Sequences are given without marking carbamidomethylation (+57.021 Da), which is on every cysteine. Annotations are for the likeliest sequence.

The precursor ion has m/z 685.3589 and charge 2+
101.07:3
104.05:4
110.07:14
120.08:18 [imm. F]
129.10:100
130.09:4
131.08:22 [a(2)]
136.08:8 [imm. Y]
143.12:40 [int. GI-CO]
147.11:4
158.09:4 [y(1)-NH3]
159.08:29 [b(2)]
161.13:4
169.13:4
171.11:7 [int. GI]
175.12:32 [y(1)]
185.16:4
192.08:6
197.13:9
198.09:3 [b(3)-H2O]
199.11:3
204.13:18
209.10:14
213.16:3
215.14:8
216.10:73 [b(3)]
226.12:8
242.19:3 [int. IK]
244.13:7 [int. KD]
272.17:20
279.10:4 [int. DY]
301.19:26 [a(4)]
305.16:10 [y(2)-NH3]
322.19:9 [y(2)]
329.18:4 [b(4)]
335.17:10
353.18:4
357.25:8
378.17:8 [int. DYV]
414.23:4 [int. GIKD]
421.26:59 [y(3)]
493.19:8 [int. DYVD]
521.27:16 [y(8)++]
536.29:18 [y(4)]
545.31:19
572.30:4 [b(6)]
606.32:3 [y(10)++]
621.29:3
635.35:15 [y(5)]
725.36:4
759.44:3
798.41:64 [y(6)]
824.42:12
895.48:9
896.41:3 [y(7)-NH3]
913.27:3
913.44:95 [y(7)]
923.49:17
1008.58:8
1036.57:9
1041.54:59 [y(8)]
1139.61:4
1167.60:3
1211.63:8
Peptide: SAGIKDYVDVFR (confidence 99%)
PTMs: none
Monoisotopic mass: 1368.7038 Da
Precursor mass error: -0.4 ppm
Intensity explained: 65%
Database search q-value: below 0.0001
Taxon: Neurospora crassa
Observed mass: 1368.703 Da

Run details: The sample comes from Neurospora crassa. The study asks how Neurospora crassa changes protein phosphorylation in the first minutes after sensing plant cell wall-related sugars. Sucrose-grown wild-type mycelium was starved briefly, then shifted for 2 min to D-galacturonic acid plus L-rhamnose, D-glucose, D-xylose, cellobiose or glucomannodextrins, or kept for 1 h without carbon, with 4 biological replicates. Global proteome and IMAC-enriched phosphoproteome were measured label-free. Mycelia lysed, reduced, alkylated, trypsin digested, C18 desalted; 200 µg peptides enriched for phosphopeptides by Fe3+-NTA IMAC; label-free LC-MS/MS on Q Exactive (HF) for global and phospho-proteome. Sample conditions: strain: FGSC 2489; genotype: wild type; medium: Vogel's salts, pre-grown on 2% sucrose; treatment: D-galacturonic acid + L-rhamnose; dose: 1 mM each; time: 2 minute. Digestion: trypsin.